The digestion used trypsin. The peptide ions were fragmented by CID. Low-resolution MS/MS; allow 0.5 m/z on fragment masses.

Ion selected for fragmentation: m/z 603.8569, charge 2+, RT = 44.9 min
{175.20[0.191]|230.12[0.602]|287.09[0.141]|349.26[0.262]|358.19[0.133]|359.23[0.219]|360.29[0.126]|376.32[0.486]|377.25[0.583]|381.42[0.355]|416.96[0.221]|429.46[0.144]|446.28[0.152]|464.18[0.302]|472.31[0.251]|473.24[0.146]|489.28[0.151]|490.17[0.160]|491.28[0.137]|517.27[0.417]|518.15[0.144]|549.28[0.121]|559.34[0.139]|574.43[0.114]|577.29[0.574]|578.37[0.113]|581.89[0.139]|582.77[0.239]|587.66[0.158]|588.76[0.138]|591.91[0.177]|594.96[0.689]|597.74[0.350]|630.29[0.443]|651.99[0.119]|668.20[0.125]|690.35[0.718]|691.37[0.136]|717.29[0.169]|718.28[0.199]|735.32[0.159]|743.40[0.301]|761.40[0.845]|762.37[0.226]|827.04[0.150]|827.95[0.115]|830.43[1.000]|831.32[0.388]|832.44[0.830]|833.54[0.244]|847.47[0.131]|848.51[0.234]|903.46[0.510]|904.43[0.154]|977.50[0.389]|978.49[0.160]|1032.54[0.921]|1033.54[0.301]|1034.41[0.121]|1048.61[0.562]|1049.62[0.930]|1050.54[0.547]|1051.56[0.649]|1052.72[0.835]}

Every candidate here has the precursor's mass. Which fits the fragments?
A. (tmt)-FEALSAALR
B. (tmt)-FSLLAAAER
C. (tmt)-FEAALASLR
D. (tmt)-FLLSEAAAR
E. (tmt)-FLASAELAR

Option B, (tmt)-FSLLAAAER. Match counts for b and y ions: 10 for A, 14 for B, 10 for C, 9 for D and 9 for E.

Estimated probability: 0.99
Fragment assignments: y1 (175.20), y2-NH3 (287.09), a1 (349.26), b1 (377.25), b2-H2O or y4 (446.28), b2 (464.18), y5 (517.27), y5 isotope (518.15), a3 (549.28), b3-H2O (559.34), b3 (577.29), b3 isotope (578.37), parent-H2O^2+ (594.96), y6 (630.29), b4 (690.35), b4 isotope (691.37), y7 (743.40), b5 (761.40), b5 isotope (762.37), y8 (830.43), y8 isotope (831.32), b6 (832.44), b6 isotope (833.54), b7 (903.46), b7 isotope (904.43), b8 (1032.54), b8 isotope (1033.54)